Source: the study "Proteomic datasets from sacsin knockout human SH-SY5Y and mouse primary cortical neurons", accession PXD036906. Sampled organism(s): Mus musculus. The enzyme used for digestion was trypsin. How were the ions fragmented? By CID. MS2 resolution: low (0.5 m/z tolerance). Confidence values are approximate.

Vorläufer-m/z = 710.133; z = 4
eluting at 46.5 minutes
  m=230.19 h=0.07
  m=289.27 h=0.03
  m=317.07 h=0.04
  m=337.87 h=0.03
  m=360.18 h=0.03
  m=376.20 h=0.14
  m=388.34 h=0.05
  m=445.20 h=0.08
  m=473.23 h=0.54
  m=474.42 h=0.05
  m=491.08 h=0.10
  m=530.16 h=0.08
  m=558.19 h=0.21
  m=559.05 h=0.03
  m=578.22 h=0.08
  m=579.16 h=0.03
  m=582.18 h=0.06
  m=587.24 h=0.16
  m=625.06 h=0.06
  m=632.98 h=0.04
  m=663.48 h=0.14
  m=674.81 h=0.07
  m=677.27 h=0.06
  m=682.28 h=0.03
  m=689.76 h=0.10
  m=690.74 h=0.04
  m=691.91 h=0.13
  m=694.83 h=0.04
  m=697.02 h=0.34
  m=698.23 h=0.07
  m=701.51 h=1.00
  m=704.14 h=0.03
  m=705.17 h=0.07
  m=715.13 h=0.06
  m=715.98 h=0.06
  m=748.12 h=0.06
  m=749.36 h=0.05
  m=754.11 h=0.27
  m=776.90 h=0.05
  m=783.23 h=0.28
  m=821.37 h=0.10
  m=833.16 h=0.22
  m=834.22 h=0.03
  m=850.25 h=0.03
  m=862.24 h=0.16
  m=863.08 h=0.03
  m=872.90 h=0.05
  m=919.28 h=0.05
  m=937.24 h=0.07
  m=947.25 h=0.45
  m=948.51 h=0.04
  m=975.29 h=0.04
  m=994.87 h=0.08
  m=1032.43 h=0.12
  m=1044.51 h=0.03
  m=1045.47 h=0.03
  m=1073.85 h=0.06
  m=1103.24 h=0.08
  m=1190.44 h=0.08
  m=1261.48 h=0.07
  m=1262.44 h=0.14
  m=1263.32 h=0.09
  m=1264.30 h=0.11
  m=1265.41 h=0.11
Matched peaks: 376.20 [y1 +K(+229.16)], 491.08 [y2 +D], 578.22 [y3 +S], 850.25 [y6 +TGN], 862.24 [y15^2+], 994.87 [b14^2+], 663.48 [b14^3+], 697.02 [b15^3+ +T], 754.11 [b17^3+ +GN], 783.23 [b18^3+ +S], 821.37 [b19^3+ +D], 473.23 [y2-H2O], 833.16 [y6-NH3], 947.25 [y7-H2O], 558.19 [b5^2+ or b11^3+], 474.42 [y2-H2O isotope], 579.16 [y3 isotope], 834.22 [y6-NH3 isotope]
Call: (+229.16)-RK(+229.16)LEEALSTEGAEDTGNSDK(+229.16)
Probability correct: 90%
Molecular formula: C110[13C]12H204N29[15N]3O44
Calculated monoisotopic mass: 2836.5023 Da
Cleavages seen: 6 of 19
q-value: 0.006
Taxon: Mus musculus
Stretches of unproven order: R1-E5, A6-D14, G16-N17